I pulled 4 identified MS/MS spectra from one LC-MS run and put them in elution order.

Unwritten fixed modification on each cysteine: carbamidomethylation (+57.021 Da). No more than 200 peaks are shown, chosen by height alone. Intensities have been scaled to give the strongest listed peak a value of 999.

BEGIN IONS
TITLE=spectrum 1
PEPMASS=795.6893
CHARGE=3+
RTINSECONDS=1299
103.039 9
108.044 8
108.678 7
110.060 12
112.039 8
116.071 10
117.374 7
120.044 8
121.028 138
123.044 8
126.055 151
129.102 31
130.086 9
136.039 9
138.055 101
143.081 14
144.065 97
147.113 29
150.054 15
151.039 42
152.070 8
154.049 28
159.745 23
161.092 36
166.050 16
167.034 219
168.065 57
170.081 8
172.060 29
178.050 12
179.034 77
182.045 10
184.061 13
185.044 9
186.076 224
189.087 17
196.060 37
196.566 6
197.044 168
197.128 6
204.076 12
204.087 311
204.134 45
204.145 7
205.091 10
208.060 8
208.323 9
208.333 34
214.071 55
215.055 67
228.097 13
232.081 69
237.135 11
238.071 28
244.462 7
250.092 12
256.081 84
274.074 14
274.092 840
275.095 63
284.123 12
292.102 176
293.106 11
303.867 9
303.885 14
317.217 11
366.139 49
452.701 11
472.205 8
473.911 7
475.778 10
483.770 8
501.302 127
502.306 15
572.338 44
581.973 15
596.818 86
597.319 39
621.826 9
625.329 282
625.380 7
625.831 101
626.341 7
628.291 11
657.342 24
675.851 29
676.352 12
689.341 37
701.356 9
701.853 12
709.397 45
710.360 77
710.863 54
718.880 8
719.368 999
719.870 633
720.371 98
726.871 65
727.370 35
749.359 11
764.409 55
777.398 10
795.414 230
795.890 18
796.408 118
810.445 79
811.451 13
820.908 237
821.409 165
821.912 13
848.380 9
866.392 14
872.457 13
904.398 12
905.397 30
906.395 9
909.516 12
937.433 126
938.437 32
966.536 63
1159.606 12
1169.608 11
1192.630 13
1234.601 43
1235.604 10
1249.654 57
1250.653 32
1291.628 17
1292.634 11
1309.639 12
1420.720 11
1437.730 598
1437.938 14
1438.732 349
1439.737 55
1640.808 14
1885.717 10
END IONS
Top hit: STGPEGVTHAPSLGK + O-linked sugar of composition HexNAc1Hex1NeuAc2 (+947.323 Da) (site open), probable
Ion assignments:
129.10 → y1-H2O
138.06 → oxonium HexNAc fragment
144.07 → oxonium HexNAc fragment
147.11 → y1
161.09 → a2
168.07 → oxonium HexNAc-2H2O
186.08 → oxonium HexNAc-H2O
189.09 → b2
204.09 → oxonium HexNAc
204.13 → y2
205.09 → oxonium HexNAc isotope
228.10 → b3-H2O
274.09 → oxonium NeuAc-H2O
275.10 → oxonium NeuAc-H2O isotope
284.12 → int GPE
292.10 → oxonium NeuAc
293.11 → oxonium NeuAc isotope
317.22 → y3
366.14 → oxonium HexHexNAc
501.30 → y5
502.31 → y5 isotope
572.34 → y6
596.82 → y12++
597.32 → y12++ isotope
625.33 → y13++
625.83 → y13++ isotope
628.29 → b7
675.85 → y14++
676.35 → y14++ isotope
709.40 → y7
719.37 → Y0++
719.87 → Y0++ isotope
720.37 → Y0++ 2nd isotope
810.45 → y8
811.45 → y8 isotope
820.91 → Y1++
821.41 → Y1++ isotope
821.91 → Y1++ 2nd isotope
866.39 → b9
909.52 → y9
937.43 → b10
938.44 → b10 isotope
966.54 → y10
1192.63 → y12
1234.60 → b13
1235.60 → b13 isotope
1249.65 → y13
1250.65 → y13 isotope
1291.63 → b14
1292.63 → b14 isotope
1437.73 → Y0
1438.73 → Y0 isotope
1439.74 → Y0 2nd isotope
1640.81 → Y1

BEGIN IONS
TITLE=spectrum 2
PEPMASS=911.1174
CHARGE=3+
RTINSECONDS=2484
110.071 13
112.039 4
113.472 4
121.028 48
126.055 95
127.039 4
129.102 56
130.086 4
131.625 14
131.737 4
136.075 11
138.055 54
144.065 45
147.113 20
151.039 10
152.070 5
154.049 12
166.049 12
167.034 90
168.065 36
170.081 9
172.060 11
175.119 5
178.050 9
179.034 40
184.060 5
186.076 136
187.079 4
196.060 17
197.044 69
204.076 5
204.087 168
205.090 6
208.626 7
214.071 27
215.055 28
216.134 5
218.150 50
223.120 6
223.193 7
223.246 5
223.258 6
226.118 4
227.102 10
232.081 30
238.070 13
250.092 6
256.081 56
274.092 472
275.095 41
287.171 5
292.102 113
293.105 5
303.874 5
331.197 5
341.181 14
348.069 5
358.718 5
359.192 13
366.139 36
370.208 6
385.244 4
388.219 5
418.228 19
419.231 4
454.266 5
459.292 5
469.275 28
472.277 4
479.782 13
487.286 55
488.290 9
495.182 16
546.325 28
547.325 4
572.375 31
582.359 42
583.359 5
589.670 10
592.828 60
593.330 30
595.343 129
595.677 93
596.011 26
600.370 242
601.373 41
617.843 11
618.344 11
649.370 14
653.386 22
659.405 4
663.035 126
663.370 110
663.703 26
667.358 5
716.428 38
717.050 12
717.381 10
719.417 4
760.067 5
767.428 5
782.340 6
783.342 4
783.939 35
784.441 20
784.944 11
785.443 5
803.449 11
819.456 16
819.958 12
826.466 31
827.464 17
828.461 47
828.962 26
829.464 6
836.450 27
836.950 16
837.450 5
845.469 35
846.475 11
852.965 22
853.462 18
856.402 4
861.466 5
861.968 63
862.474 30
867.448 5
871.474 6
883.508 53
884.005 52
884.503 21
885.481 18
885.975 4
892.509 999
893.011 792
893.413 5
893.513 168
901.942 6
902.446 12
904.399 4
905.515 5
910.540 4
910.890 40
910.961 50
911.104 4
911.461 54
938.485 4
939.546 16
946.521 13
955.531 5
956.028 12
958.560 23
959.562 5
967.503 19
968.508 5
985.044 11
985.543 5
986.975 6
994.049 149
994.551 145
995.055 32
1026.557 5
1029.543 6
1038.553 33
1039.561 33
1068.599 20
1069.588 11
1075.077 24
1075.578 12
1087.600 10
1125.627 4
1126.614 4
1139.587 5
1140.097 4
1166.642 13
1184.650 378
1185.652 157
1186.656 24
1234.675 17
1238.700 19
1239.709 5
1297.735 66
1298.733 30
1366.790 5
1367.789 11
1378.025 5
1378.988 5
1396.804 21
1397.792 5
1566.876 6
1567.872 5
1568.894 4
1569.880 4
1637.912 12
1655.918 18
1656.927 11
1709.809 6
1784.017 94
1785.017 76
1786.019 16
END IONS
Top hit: KSATVIPEIEGIKAEAK with O-linked sugar of composition HexNAc1Hex1NeuAc2 (+947.323 Da) (unlocalised), probable
Ion assignments:
129.10 → y1-H2O
138.06 → oxonium HexNAc fragment
144.07 → oxonium HexNAc fragment
147.11 → y1
168.07 → oxonium HexNAc-2H2O
186.08 → oxonium HexNAc-H2O
187.08 → oxonium HexNAc-H2O isotope
204.09 → oxonium HexNAc
205.09 → oxonium HexNAc isotope
218.15 → y2
227.10 → int PE
274.09 → oxonium NeuAc-H2O
275.10 → oxonium NeuAc-H2O isotope
292.10 → oxonium NeuAc
293.11 → oxonium NeuAc isotope
359.19 → int SATV
366.14 → oxonium HexHexNAc
385.24 → int ATVI
418.23 → y4
419.23 → y4 isotope
459.29 → a5
469.28 → b5-H2O
479.78 → y9++
487.29 → b5
488.29 → b5 isotope
546.33 → y5
547.33 → y5 isotope
572.38 → a6
582.36 → b6-H2O
583.36 → b6-H2O isotope
592.83 → y11++
593.33 → y11++ isotope
595.34 → Y0+++
595.68 → Y0+++ isotope
596.01 → Y0+++ 2nd isotope
600.37 → b6
601.37 → b6 isotope
649.37 → y12++
663.04 → Y1+++
663.37 → Y1+++ isotope
663.70 → Y1+++ 2nd isotope
716.43 → y7
783.94 → b15++
784.44 → b15++ isotope
784.94 → b15++ 2nd isotope
785.44 → b15++ 3rd isotope
819.46 → b16++
819.96 → b16++ isotope
826.47 → b8
827.46 → b8 isotope
828.46 → y16++
828.96 → y16++ isotope
829.46 → y16++ 2nd isotope
845.47 → y8
846.48 → y8 isotope
892.51 → Y0++
893.01 → Y0++ isotope
893.51 → Y0++ 2nd isotope
939.55 → b9
958.56 → y9
959.56 → y9 isotope
994.05 → Y1++
994.55 → Y1++ isotope
995.06 → Y1++ 2nd isotope
1068.60 → b10
1069.59 → y10-H2O
1166.64 → y11-H2O
1184.65 → y11
1185.65 → y11 isotope
1186.66 → y11 2nd isotope
1238.70 → b12
1239.71 → b12 isotope
1297.74 → y12
1298.73 → y12 isotope
1396.80 → y13
1637.91 → b16
1655.92 → y16
1656.93 → y16 isotope
1784.02 → Y0
1785.02 → Y0 isotope
1786.02 → Y0 2nd isotope

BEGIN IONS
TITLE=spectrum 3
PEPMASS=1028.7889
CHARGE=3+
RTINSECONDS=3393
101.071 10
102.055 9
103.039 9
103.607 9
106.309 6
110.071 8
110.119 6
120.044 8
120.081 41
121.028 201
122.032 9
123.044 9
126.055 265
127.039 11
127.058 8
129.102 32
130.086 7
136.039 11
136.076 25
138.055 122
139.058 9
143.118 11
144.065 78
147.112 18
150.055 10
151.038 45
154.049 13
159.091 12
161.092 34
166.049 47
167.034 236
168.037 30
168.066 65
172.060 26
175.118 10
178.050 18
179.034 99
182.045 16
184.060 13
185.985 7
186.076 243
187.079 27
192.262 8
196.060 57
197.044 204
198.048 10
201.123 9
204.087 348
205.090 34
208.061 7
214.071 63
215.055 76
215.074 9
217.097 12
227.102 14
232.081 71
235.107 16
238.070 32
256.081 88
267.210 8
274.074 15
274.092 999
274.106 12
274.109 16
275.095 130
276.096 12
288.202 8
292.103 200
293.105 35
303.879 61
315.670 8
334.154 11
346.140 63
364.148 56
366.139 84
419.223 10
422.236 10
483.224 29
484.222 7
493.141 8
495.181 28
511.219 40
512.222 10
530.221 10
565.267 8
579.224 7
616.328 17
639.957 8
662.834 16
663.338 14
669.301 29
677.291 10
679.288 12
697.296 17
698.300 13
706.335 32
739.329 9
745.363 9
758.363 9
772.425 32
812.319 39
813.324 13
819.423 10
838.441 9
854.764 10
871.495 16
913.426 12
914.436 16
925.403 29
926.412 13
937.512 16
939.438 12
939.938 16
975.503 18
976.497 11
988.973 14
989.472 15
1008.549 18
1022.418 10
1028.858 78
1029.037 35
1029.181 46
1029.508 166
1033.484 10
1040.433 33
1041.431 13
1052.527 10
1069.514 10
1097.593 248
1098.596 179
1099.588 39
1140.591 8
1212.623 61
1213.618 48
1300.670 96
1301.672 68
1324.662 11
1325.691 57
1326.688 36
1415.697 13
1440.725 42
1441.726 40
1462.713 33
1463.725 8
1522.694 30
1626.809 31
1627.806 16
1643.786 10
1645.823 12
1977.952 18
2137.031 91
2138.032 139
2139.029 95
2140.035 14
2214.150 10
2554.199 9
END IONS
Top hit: FSEFWDLDPEVRPTSAVAA, carrying O-linked sugar of composition HexNAc1Hex1NeuAc2 (+947.323 Da) at an undetermined site, probable
Ion assignments:
102.06 → imm E
120.08 → imm F
138.06 → oxonium HexNAc fragment
139.06 → oxonium HexNAc fragment isotope
144.07 → oxonium HexNAc fragment
159.09 → imm W
161.09 → y2
168.07 → oxonium HexNAc-2H2O
186.08 → oxonium HexNAc-H2O
187.08 → oxonium HexNAc-H2O isotope
204.09 → oxonium HexNAc
205.09 → oxonium HexNAc isotope
217.10 → b2-H2O
227.10 → int PE
235.11 → b2
274.09 → oxonium NeuAc-H2O
275.10 → oxonium NeuAc-H2O isotope
276.10 → oxonium NeuAc-H2O 2nd isotope
292.10 → oxonium NeuAc
293.11 → oxonium NeuAc isotope
334.15 → int FW
346.14 → b3-H2O
364.15 → b3
366.14 → oxonium HexHexNAc
483.22 → a4
511.22 → b4
512.22 → b4 isotope
530.22 → int WDLD
616.33 → y7
669.30 → a5
679.29 → b5-H2O
697.30 → b5
698.30 → b5 isotope
772.43 → y8
812.32 → b6
813.32 → b6 isotope
871.50 → y9
925.40 → b7
926.41 → b7 isotope
939.44 → b16++
939.94 → b16++ isotope
988.97 → b17++
989.47 → b17++ isotope
1022.42 → b8-H2O
1040.43 → b8
1041.43 → b8 isotope
1097.59 → y11
1098.60 → y11 isotope
1212.62 → y12
1213.62 → y12 isotope
1325.69 → y13
1326.69 → y13 isotope
1440.73 → y14
1441.73 → y14 isotope
1626.81 → y15
1627.81 → y15 isotope
2137.03 → Y0
2138.03 → Y0 isotope
2139.03 → Y0 2nd isotope
2140.04 → Y0 3rd isotope

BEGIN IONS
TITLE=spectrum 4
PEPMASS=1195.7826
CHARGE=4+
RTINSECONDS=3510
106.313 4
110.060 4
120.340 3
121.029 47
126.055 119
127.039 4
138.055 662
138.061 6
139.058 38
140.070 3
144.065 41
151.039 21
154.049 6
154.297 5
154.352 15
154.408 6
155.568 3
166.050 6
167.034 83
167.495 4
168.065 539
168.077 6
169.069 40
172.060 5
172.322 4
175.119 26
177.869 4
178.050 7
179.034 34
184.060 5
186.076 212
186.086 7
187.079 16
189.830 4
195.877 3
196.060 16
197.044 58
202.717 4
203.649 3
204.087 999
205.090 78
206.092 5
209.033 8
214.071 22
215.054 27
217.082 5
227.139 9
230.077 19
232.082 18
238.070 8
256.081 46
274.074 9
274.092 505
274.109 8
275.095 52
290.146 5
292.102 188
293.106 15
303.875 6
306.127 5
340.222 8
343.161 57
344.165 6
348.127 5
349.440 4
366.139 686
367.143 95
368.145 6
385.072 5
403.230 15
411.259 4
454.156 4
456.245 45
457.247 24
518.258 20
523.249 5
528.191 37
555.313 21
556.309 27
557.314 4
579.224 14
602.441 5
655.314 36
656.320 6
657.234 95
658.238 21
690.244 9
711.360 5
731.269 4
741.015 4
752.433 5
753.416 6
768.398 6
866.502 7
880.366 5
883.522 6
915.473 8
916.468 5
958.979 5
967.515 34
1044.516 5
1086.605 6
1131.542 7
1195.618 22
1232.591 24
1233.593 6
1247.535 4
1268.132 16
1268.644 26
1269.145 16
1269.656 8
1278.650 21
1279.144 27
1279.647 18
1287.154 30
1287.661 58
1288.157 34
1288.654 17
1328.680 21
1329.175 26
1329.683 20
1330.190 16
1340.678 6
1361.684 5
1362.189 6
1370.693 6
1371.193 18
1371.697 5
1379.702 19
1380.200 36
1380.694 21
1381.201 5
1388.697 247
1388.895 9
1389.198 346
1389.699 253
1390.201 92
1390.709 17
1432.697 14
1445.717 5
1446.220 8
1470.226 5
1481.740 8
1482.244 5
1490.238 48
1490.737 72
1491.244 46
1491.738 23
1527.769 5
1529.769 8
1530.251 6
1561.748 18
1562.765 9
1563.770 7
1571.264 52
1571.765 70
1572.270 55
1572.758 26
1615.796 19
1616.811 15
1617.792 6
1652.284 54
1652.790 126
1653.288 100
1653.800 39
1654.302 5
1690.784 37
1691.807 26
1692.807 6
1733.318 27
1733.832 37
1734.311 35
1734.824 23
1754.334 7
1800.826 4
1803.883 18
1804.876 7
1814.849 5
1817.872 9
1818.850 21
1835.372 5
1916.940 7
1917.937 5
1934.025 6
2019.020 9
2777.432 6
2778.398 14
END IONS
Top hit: VTQN(HexNAc4Hex5NeuAc2)LTLIEESLTSEFIHDIDR at M+2, probable
Molecular formula: C196H317N35O101 | Monoisotopic mass: 4777.0745 Da | Backbone bonds with an ion: 10 of 21
Ion assignments:
138.06 → oxonium HexNAc fragment
139.06 → oxonium HexNAc fragment isotope
144.07 → oxonium HexNAc fragment
168.07 → oxonium HexNAc-2H2O
169.07 → oxonium HexNAc-2H2O isotope
175.12 → y1
186.08 → oxonium HexNAc-H2O
187.08 → oxonium HexNAc-H2O isotope
204.09 → oxonium HexNAc
205.09 → oxonium HexNAc isotope
206.09 → oxonium HexNAc 2nd isotope
217.08 → int ES
274.09 → oxonium NeuAc-H2O
275.10 → oxonium NeuAc-H2O isotope
292.10 → oxonium NeuAc
293.11 → oxonium NeuAc isotope
366.14 → oxonium HexHexNAc
367.14 → oxonium HexHexNAc isotope
368.15 → oxonium HexHexNAc 2nd isotope
403.23 → y3
518.26 → y4
528.19 → oxonium Hex2HexNAc
556.31 → b5
557.31 → b5 isotope
655.31 → y5
656.32 → y5 isotope
657.23 → oxonium HexHexNAcNeuAc
658.24 → oxonium HexHexNAcNeuAc isotope
1232.59 → y10
1233.59 → y10 isotope
1287.15 → Y0++
1287.66 → Y0++ isotope
1288.16 → Y0++ 2nd isotope
1288.65 → Y0++ 3rd isotope
1388.70 → Y1++
1389.20 → Y1++ isotope
1389.70 → Y1++ 2nd isotope
1390.20 → Y1++ 3rd isotope
1432.70 → y12
1490.24 → Y2++
1490.74 → Y2++ isotope
1491.24 → Y2++ 2nd isotope
1491.74 → Y2++ 3rd isotope
1561.75 → y13
1571.26 → Y3++
1571.77 → Y3++ isotope
1572.27 → Y3++ 2nd isotope
1652.28 → Y4++
1652.79 → Y4++ isotope
1653.29 → Y4++ 2nd isotope
1653.80 → Y4++ 3rd isotope
1690.78 → y14
1733.32 → Y5++
1733.83 → Y5++ isotope
1803.88 → y15
1804.88 → y15 isotope

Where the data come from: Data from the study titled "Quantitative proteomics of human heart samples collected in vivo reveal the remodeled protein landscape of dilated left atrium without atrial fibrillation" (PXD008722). Origin (species): Homo sapiens. Sample details: material: right atrium biopsy; clinical group: mitral valve regurgitation; fraction: 10. Proteins were subjected to digestion with trypsin. Instrument: Q Exactive, HCD.